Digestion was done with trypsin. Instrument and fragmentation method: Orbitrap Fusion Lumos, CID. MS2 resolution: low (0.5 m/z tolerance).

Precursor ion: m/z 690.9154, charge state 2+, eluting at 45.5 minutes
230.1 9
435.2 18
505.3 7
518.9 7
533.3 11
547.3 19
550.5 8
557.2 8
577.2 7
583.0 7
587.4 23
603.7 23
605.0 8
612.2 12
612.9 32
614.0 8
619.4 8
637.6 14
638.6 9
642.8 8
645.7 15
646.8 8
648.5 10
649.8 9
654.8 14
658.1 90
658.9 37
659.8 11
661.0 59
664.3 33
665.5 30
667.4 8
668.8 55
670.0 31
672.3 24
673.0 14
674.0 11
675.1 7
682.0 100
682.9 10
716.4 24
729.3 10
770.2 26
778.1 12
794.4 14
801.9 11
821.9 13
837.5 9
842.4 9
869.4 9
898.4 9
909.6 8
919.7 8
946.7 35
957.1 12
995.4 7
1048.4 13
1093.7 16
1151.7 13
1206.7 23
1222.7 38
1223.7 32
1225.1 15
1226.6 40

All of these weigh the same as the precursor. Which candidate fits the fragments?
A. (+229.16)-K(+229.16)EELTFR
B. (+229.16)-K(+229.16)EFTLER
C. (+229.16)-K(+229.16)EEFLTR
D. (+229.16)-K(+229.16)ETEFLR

D

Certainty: 85%
Peak annotations: 435.2: y3, 794.4: y6, 587.4: b1, 716.4: b2, 946.7: b4, 1093.7: b5, 1206.7: b6, 547.3: b5^2+ or y4-NH3, 682.0: parent-H2O^2+